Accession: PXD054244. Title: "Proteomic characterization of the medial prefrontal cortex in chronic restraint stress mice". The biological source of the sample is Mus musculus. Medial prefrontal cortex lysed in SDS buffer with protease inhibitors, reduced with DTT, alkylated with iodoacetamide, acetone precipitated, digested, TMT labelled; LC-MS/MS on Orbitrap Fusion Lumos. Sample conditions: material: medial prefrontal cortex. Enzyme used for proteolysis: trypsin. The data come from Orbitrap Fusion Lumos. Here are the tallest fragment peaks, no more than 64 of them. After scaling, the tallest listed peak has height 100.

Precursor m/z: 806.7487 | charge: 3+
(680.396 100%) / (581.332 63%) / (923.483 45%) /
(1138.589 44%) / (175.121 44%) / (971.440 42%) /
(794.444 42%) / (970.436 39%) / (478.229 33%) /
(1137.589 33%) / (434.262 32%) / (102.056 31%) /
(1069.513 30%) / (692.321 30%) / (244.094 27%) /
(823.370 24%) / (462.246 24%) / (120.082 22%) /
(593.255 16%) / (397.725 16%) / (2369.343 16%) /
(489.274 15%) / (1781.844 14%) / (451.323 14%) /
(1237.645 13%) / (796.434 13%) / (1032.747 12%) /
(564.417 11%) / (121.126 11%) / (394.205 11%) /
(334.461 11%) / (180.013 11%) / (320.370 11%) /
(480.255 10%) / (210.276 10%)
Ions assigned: 102.06 Imm-E, 120.08 Imm-F, 175.12 y1, 244.09 internal NE, 434.26 b1, 478.23 y4, 581.33 b2, 593.26 y5, 680.40 b3, 692.32 y6, 794.44 b4, 823.37 y7, 923.48 b5, 970.44 y8, 971.44 y8 isotope, 1069.51 y9, 1137.59 b7, 1138.59 b7 isotope
Rank 1: [TMTpro]-EFVNEVDVLVFMVDSTDR
Certainty: confident, 99%
PTMs: a TMTpro tag on the N-terminus; Chemical formula: C101[13C]7H169N23[15N]2O35S; Precursor error: +5.5 ppm; Cleavages seen: 13 of 17; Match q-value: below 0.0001; Protein match: ADP-ribosylation factor-like protein 10 (Arl10, Q9QXJ4); Protein's organism: Mus musculus; Measured neutral mass: 2417.224 Da; Stretches of unproven order: V6-D7, V8-L9, S15-D17